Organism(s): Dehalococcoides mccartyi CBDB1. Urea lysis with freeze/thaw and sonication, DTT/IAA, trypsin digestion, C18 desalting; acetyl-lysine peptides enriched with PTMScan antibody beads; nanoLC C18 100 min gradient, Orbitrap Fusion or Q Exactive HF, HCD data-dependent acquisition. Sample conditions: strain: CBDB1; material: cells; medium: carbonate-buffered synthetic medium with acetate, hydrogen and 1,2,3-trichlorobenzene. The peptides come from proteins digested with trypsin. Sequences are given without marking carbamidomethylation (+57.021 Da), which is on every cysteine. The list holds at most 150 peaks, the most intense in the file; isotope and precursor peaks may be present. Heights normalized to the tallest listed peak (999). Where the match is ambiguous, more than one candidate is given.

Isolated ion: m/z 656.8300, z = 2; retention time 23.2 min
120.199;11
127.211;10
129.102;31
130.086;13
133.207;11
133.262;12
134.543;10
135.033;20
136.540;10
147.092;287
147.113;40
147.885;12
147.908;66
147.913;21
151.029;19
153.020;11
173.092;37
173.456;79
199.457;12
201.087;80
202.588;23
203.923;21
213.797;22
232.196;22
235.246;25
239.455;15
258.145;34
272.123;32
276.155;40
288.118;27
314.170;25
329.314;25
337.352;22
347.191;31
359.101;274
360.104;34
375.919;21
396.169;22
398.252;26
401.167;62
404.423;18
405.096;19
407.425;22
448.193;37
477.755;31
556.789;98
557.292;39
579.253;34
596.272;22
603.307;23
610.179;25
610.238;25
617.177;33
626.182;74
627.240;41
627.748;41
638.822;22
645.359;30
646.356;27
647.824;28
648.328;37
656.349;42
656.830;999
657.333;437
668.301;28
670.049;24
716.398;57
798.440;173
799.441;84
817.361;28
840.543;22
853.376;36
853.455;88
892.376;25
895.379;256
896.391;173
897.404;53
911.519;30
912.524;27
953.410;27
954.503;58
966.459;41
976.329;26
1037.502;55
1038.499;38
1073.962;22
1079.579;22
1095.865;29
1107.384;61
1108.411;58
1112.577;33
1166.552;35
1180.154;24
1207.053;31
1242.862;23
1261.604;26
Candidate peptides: {"AESATHAANLAEK": "near certain, 99%"}
Modifications: none; Chemical formula: C54H89N17O21; Cleavages seen: 10 of 12; From protein: Methyl-accepting transducer domain-containing protein (cbdbA727, A0A916NZ72); Location: 56-68; Termini: one end was not made by the enzyme; Stretches of unproven order: A1-E2, A8-N9
Matched peaks:
129.102,y1-H2O
130.086,y1-NH3
147.113,y1
173.092,a2
201.087,b2
258.145,y2-H2O
276.155,y2
288.118,b3
314.170,int. LAE
347.191,y3
477.755,y9++
556.789,y11++
557.292,y11++ isotope
579.253,b6-H2O
645.359,y6
647.824,p-H2O++
648.328,p-H2O++ isotope
656.830,p++
657.333,p++ isotope
668.301,b7
716.398,y7
853.376,b9
853.455,y8
954.503,y9
966.459,b10
1037.502,b11
1038.499,b11 isotope
1112.577,y11
1166.552,b12